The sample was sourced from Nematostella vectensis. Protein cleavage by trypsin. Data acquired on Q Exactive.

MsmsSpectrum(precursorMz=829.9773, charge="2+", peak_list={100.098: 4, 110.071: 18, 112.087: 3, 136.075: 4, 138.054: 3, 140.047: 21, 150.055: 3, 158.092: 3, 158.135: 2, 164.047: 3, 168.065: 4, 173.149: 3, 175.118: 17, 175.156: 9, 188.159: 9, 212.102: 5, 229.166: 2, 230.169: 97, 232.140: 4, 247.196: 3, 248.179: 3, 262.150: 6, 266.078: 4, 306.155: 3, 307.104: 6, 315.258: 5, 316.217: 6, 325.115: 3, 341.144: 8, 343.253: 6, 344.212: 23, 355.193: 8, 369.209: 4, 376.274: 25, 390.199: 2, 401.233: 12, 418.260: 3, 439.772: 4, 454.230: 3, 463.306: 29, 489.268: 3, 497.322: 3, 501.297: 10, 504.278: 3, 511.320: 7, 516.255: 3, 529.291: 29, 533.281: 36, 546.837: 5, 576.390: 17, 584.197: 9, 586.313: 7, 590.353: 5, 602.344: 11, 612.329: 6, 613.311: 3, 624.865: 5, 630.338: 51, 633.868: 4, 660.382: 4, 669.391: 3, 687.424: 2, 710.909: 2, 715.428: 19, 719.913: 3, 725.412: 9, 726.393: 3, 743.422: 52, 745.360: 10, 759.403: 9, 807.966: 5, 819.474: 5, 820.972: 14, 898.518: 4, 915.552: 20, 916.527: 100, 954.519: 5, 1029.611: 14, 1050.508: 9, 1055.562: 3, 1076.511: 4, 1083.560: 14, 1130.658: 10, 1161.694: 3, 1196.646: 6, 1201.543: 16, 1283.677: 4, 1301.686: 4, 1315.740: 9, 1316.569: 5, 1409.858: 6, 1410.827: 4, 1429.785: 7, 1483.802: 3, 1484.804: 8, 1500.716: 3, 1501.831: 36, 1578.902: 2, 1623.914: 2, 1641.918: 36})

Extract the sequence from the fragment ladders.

The uncharged mass of the precursor at m/z 829.9773 (2+) is 1657.940 Da.

y fragments, read from the C-terminus, starting with one water and one proton (19.018):
y1 376.274: +357.256 = K(+229.16)
y2 463.306: +87.032 = S
y3 576.390: +113.084 = L/I
y5 819.474: +243.084 = tentatively D + Q, or E + N, or G + W, order unknown
y6 916.527: +97.053 = P
y7 1029.611: +113.084 = L/I
y8 1130.658: +101.047 = T
y10 1315.740: +185.082 = tentatively A + N, or G + Q, order unknown
The whole peptide (MH+) lies 343.21 above the last y ion, matching N with the terminal +229.16

Here is the b series, read from the N-terminus and starting from a proton (1.007):
b1 344.212: +343.205 = N with the terminal +229.16
b2 401.233: +57.021 = G
b3 529.291: +128.058 = Q
b4 630.338: +101.047 = T
b5 743.422: +113.084 = L/I
b7 954.519: +211.097 = tentatively N + P, order unknown
b8 1083.560: +129.041 = E
b9 1196.646: +113.086 = L/I
b10 1283.677: +87.031 = S
Step from the last b ion to MH+ less water: 357.26 = K(+229.16)

Across the two ladders, b 954.519 to the complement of y 819.474: 114.04 = N

Answer: the peptide is (+229.16)-NGQTLPNELSK(+229.16), with calculated mass 1657.940 Da. The steps do not tell L from I, so the letters chosen there are not shown by the ladders.

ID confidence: confident, 99%
Fragment matches: 916.527 (y6); 230.169 (tag ion); 743.422 (b5); 630.338 (b4); 529.291 (b3); 463.306 (y2); 376.274 (y1); 344.212 (b1); 715.428 (a5); 576.390 (y3); 1083.560 (b8); 1029.611 (y7); 820.972 (p-H2O^2); 401.233 (b2); 602.344 (a4); 1130.658 (y8); 501.297 (a3); 1315.740 (y10); 725.412 (b5-H2O); 341.144 (int. PNE); 316.217 (a1); 612.329 (b4-H2O); 1196.646 (b9); 212.102 (int. PN); 819.474 (y5); 954.519 (b7); 1283.677 (b10); 898.518 (y6-H2O); 726.393 (b5-NH3); 613.311 (b4-NH3); 454.230 (int. LPNE); 1055.562 (a8); 687.424 (y4-H2O)